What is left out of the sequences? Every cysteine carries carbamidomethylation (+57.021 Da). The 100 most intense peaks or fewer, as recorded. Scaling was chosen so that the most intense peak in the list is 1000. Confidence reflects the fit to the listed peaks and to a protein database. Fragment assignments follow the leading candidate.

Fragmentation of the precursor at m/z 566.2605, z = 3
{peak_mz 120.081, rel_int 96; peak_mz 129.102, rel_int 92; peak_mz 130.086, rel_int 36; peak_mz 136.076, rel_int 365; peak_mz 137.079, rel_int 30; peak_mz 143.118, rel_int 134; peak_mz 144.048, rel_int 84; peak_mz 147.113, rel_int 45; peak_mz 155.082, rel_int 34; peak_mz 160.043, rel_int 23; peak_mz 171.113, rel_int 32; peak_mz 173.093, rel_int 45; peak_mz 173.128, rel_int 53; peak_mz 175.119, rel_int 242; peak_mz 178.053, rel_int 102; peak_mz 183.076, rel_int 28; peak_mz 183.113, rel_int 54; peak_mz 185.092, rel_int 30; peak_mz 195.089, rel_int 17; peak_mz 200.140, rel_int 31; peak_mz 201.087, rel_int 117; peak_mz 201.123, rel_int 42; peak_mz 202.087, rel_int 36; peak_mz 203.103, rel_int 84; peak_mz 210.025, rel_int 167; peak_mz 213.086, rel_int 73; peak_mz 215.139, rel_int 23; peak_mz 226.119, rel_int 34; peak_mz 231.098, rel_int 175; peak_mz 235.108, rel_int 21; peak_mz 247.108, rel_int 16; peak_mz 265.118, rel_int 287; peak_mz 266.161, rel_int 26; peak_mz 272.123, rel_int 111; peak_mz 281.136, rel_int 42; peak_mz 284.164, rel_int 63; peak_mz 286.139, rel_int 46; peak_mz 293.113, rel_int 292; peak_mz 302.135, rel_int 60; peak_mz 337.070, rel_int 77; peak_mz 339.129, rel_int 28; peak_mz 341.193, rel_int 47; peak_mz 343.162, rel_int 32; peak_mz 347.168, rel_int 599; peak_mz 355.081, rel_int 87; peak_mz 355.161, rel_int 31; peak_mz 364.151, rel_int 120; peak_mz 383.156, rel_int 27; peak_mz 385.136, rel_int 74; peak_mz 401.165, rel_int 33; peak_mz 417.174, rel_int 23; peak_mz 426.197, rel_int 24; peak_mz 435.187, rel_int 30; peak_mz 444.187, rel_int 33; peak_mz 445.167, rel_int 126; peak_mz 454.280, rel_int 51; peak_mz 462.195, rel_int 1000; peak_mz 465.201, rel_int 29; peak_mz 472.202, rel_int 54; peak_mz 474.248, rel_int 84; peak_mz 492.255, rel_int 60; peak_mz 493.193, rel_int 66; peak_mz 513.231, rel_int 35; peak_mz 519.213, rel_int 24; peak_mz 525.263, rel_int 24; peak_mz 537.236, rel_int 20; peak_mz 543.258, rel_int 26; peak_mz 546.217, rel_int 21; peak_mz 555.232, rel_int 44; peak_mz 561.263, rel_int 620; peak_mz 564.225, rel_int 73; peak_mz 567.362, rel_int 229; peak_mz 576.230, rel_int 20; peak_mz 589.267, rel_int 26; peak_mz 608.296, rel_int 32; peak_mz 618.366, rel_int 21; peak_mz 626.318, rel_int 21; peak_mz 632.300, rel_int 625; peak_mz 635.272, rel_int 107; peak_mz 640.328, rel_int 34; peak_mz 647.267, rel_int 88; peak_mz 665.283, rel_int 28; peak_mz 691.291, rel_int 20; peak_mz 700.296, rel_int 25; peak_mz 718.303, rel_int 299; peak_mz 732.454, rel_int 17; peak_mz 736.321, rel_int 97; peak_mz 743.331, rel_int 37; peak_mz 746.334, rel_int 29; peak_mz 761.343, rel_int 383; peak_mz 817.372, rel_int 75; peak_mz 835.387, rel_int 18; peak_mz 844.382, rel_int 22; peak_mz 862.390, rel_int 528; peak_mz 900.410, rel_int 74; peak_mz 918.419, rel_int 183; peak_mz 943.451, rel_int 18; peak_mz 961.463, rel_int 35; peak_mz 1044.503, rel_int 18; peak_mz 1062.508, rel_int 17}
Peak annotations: 175.119 (y1), 347.168 (y3), 462.195 (y4), 561.263 (y5), 281.136 (y5²⁺), 632.300 (y6), 761.343 (y7), 862.390 (y8), 961.463 (y9), 1062.508 (y10), 293.113 (b2), 364.151 (b3), 493.193 (b4), 564.225 (b5), 635.272 (b6), 736.321 (b7), 835.387 (b8), 444.187 (y4-H2O), 445.167 (y4-NH3), 543.258 (y5-H2O), 743.331 (y7-H2O), 844.382 (y8-H2O), 943.451 (y9-H2O), 1044.503 (y10-H2O), 546.217 (b5-H2O), 718.303 (b7-H2O), 817.372 (b8-H2O), 918.419 (b9-H2O), 265.118 (a2), 465.201 (a4), 143.118 (int(AV-CO)), 155.082 (int(AT-H2O)), 171.113 (int(AV)), 173.093 (int(AT)), 173.128 (int(TV-CO)), 183.076 (int(EA-H2O)), 183.113 (int(TV-H2O)), 201.087 (int(EA)), 201.123 (int(TV)), 203.103 (int(TE-CO)), 213.086 (int(TE-H2O)), 231.098 (int(TE)), 272.123 (int(AEA)), 286.139 (int(AVN(+0.98))), 302.135 (int(TEA)), 343.162 (int(AEAA)), 401.165 (int(EAEA)), 136.076 (immonium Y), 137.079 (immonium Y M+1)
Likeliest peptide: YEAEAATVTEAVN(+0.98)GDR
Certainty: 0.99
Next best: none found
Mods: deamidation on N13
Monoisotopic mass: 1695.7588 Da
Mass error: +0.5 ppm
Cleavages seen: 13 of 15
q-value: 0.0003
Neutral mass: 1695.760 Da

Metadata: Sample from Flavobacterium johnsoniae. Recorded for this sample: strain: CJ1827 (streptomycin-resistant derivative of ATCC 17061); material: cell lysate; medium: Casitone Yeast Extract (CYE); extract: anti-GFP co-immunoprecipitation after DSSO cross-linking. Proteolysis was carried out with trypsin. Instrument of acquisition: Q Exactive Plus. Multiply charged fragments may be listed at their singly charged m/z, since the data were charge-deconvoluted.